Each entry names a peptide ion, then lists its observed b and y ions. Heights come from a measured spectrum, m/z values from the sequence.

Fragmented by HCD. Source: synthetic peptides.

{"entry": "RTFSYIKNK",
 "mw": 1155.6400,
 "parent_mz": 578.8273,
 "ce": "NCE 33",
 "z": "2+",
 "mzs": [896.499,768.404,261.156,147.113,655.320,505.775,389.251,1010.542],
 "intensities": [1.00,0.89,0.67,0.47,0.45,0.25,0.16,0.16],
 "assignment": ["b(7)","b(6)","y(2)","y(1)","b(5)","b(8)^2","y(3)","b(8)"]}

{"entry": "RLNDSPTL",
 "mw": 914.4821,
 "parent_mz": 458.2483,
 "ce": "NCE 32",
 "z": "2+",
 "mzs": [586.294,499.262,132.102,784.395,330.202,384.235,233.150,293.651,270.192,392.701,683.347,250.135],
 "intensities": [1.00,0.69,0.26,0.25,0.08,0.05,0.04,0.03,0.02,0.02,0.01,0.01],
 "assignment": ["b(5)","b(4)","y(1)","b(7)","y(3)","b(3)","y(2)","b(5)^2","b(2)","b(7)^2","b(6)","b(4)^2"]}

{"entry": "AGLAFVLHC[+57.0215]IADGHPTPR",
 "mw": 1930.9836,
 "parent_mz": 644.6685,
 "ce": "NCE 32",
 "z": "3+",
 "mzs": [470.272,630.799,810.409,242.150,687.341,845.928,736.875,664.353,1123.531,850.417,313.187,332.680,963.501,562.269,779.379,460.255,272.172,1260.590,559.324,1325.667,175.119,607.331,969.497,780.393,1268.646,304.169,930.981,902.470,129.066,731.867,373.219,425.712,1373.674,1082.582,830.917,390.193,235.640],
 "intensities": [1.00,0.67,0.57,0.55,0.49,0.42,0.34,0.34,0.28,0.26,0.21,0.18,0.18,0.17,0.15,0.11,0.10,0.10,0.08,0.07,0.07,0.06,0.06,0.06,0.06,0.06,0.05,0.05,0.04,0.04,0.03,0.03,0.03,0.03,0.02,0.02,0.02],
 "assignment": ["y(4)","y(11)^2","y(14)^2","b(3)","y(12)^2","y(15)^2","y(13)^2","y(6)","y(10)","y(8)","b(4)","y(6)^2","y(9)","y(10)^2","y(7)","b(5)","y(2)","y(11)","b(6)","b(13)","y(1)","y(5)","b(9)","b(15)^2","b(12)","y(5)^2","y(17)^2","y(16)^2","b(2)","b(14)^2","y(3)","y(8)^2","y(12)","b(10)","b(16)^2","y(7)^2","y(4)^2"]}

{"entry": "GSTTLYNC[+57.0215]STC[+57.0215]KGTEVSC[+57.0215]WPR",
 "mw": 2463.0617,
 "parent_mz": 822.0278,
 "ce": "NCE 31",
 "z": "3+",
 "mzs": [1091.494,1002.922,705.314,921.390,804.382,1003.916,272.172,864.369,1059.464,933.425,1219.589,1109.988,1034.472,618.282,1379.620,175.119,610.298,784.353,1567.699,458.251,145.061,740.837,460.240],
 "intensities": [1.00,0.98,0.67,0.65,0.52,0.51,0.48,0.41,0.33,0.28,0.28,0.26,0.25,0.16,0.14,0.13,0.13,0.13,0.12,0.11,0.08,0.08,0.06],
 "assignment": ["y(9)","y(16)^2","y(5)","y(15)^2","y(6)","b(18)^2","y(2)","y(14)^2","y(17)^2","y(7)","y(10)","y(18)^2","y(8)","y(4)","y(11)","y(1)","y(10)^2","y(13)^2","y(13)","y(3)","b(2)","y(12)^2","b(5)"]}

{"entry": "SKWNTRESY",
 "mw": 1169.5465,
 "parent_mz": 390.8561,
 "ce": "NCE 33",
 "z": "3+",
 "mzs": [182.081,216.134,554.257,655.305,402.214,769.348,269.113,387.206,451.728,955.427,516.257,542.265],
 "intensities": [1.00,0.44,0.19,0.17,0.16,0.13,0.10,0.10,0.08,0.06,0.05,0.05],
 "assignment": ["y(1)","b(2)","y(4)","y(5)","b(3)","y(6)","y(2)","b(6)^2","b(7)^2","y(7)","b(4)","y(8)^2"]}

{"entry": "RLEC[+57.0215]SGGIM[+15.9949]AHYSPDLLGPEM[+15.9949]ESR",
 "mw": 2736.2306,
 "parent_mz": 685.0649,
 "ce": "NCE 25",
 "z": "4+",
 "mzs": [902.411,411.177,382.666,845.869,821.346,764.324,958.953,987.464,739.829,467.719,823.356,538.229,667.272,262.151,696.313,934.430,391.194,658.645,614.782,524.261,989.456,601.943,175.119,760.341,630.300,639.638,564.249,873.425,1391.620,510.734,1228.556,703.319,380.674,437.216,559.266,352.163,399.235,269.618],
 "intensities": [1.00,0.90,0.81,0.68,0.66,0.42,0.30,0.21,0.18,0.18,0.09,0.08,0.07,0.06,0.06,0.06,0.05,0.04,0.03,0.02,0.02,0.02,0.02,0.02,0.02,0.02,0.02,0.01,0.01,0.01,0.01,0.01,0.01,0.01,0.01,0.01,0.01,0.01],
 "assignment": ["b(16)^2","y(7)^2","y(6)^2","b(15)^2","y(7)","y(6)","b(17)^2","b(18)^2","b(13)^2","y(8)^2","y(22)^3","y(4)","y(5)","y(2)","b(12)^2","y(8)","y(3)","b(18)^3","b(11)^2","y(9)^2","y(17)^2","b(16)^3","y(1)","b(7)","y(11)^2","b(17)^3","b(15)^3","b(8)","b(12)","b(9)^2","b(11)","b(6)","b(7)^2","b(8)^2","b(4)","b(6)^2","b(3)","y(4)^2"]}

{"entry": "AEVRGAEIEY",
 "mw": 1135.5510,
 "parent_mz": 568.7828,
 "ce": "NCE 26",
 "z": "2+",
 "mzs": [955.484,826.442,182.081,713.358,478.246,311.124,413.725,936.479,584.315,201.087,357.182,456.257,424.208,837.410,513.278],
 "intensities": [1.00,0.78,0.61,0.50,0.14,0.09,0.07,0.05,0.04,0.04,0.04,0.02,0.02,0.02,0.02],
 "assignment": ["b(9)","b(8)","y(1)","b(7)","b(9)^2","y(2)","b(8)^2","y(8)","b(6)","b(2)","b(7)^2","b(4)","y(3)","y(7)","b(5)"]}

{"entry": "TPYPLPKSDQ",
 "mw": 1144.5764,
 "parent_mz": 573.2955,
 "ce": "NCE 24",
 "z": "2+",
 "mzs": [474.245,784.420,362.171,574.283,199.108,522.772,392.714,947.483,459.224,147.076,572.308,500.261,687.367,999.515,349.135,262.103,797.456,477.230,399.231,884.488,1044.536,669.361],
 "intensities": [1.00,0.77,0.55,0.32,0.29,0.22,0.18,0.18,0.18,0.17,0.10,0.08,0.07,0.05,0.02,0.02,0.02,0.01,0.01,0.01,0.01,0.01],
 "assignment": ["y(8)^2","y(7)","b(3)","y(5)","b(2)","y(9)^2","y(7)^2","y(8)","b(4)","y(1)","b(5)","b(9)^2","y(6)","b(9)","y(3)","y(2)","b(7)","y(4)","b(7)^2","b(8)","y(9)","b(6)"]}

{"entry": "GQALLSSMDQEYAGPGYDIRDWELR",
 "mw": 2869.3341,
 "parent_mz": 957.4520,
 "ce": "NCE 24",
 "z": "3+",
 "mzs": [1194.532,1251.074,1151.016,370.208,984.466,920.437,738.865,1041.979,483.293,855.915,1107.500,774.384,257.124,175.119,288.203,603.325,903.424,987.537,494.272],
 "intensities": [1.00,0.50,0.45,0.36,0.23,0.21,0.21,0.20,0.18,0.16,0.16,0.15,0.13,0.09,0.08,0.08,0.07,0.07,0.07],
 "assignment": ["y(20)^2","y(21)^2","y(19)^2","b(4)","y(16)^2","y(15)^2","y(12)^2","y(17)^2","b(5)","y(14)^2","y(18)^2","y(13)^2","b(3)","y(1)","y(2)","y(4)","b(9)","y(7)","y(7)^2"]}

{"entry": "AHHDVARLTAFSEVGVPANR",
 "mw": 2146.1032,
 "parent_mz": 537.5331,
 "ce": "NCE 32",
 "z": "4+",
 "mzs": [457.252,718.357,229.130,613.342,796.402,209.103,610.320,538.280,653.836,536.786,360.199,767.892,501.267,346.162,787.396,175.119,1072.565,556.320,712.410,461.189,289.162,560.258,1247.638,1219.633,506.279,1435.708,1001.528,278.664],
 "intensities": [1.00,0.46,0.32,0.27,0.25,0.23,0.17,0.17,0.16,0.14,0.11,0.07,0.07,0.05,0.04,0.04,0.04,0.04,0.03,0.03,0.03,0.02,0.02,0.01,0.01,0.01,0.01,0.01],
 "assignment": ["y(4)","b(13)^2","y(4)^2","y(6)","b(15)^2","b(2)","b(11)^2","y(10)^2","b(12)^2","b(10)^2","y(3)","b(14)^2","b(9)^2","b(3)","b(7)","y(1)","b(10)","y(5)","y(7)","b(4)","y(2)","b(5)","y(12)","b(11)","y(14)^3","b(13)","b(9)","y(5)^2"]}

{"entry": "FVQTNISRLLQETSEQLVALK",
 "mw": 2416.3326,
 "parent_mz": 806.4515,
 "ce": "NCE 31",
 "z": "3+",
 "mzs": [1022.076,1086.105,247.144,857.989,971.552,331.234,887.520,375.203,1117.610,988.567,914.531,1245.668,147.113,473.759,800.488,1172.679,260.197,430.302,671.445,1059.595,530.301,476.250,946.510,543.386,715.394,650.872,814.473,703.377,1300.737,1135.639,1136.121,765.917],
 "intensities": [1.00,0.96,0.51,0.42,0.40,0.37,0.35,0.30,0.28,0.26,0.25,0.21,0.18,0.18,0.17,0.16,0.16,0.16,0.12,0.12,0.11,0.09,0.09,0.08,0.08,0.07,0.06,0.06,0.05,0.05,0.05,0.03],
 "assignment": ["y(18)^2","y(19)^2","b(2)","y(15)^2","y(17)^2","y(3)","y(8)","b(3)","y(10)","y(9)","y(16)^2","y(11)","y(1)","b(8)^2","y(7)","b(10)","y(2)","y(4)","y(6)","b(9)","b(9)^2","b(4)","b(8)","y(5)","b(12)^2","b(11)^2","y(14)^2","b(6)","b(11)","y(20)^2","b(20)^2","b(13)^2"]}

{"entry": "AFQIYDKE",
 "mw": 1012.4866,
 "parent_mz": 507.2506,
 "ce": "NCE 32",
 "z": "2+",
 "mzs": [554.246,667.330,219.113,391.182,276.155,347.171,795.388,148.060,277.626,460.255,942.457,471.732,398.198,334.169],
 "intensities": [1.00,0.80,0.66,0.64,0.58,0.52,0.40,0.17,0.11,0.05,0.05,0.03,0.02,0.01],
 "assignment": ["y(4)","y(5)","b(2)","y(3)","y(2)","b(3)","y(6)","y(1)","y(4)^2","b(4)","y(7)","y(7)^2","y(6)^2","y(5)^2"]}